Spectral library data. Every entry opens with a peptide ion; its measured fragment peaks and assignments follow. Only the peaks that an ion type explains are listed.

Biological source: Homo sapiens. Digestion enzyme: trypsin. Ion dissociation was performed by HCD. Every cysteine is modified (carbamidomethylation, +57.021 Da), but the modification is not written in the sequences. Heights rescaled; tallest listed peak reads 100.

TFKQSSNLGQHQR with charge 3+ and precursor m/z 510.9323
110.072 6 imm H
120.081 11 imm F
175.119 16 y1
216.099 3 internal QS
220.622 9 y3^2
221.129 99 a2
249.124 12 b2
276.140 4 y4-NH3^2
276.172 7 internal FK
286.152 4 y2-NH3
303.178 24 y2
313.163 11 y5^2
369.705 10 y6^2
426.727 5 y7^2
428.227 32 y11^3
440.238 43 y3
470.244 8 y8^2
477.250 11 y12^3
504.931 5 precursor-H2O^3
505.259 22 precursor-NH3^3
513.759 28 y9^2
551.270 5 y4-NH3
568.297 24 y4
568.783 30 y10-H2O^2
569.279 53 y10-NH3^2
577.789 24 y10^2
608.293 11 y5-NH3
625.319 100 y5
632.832 6 y11-H2O^2
633.325 18 y11-NH3^2
641.836 60 y11^2
679.342 4 b6
715.372 7 y12^2
738.403 18 y6
776.366 6 b7-NH3
793.387 12 b7
852.445 10 y7
939.478 10 y8
1026.510 18 y9
1154.572 7 y10
Posterior probability: 0.99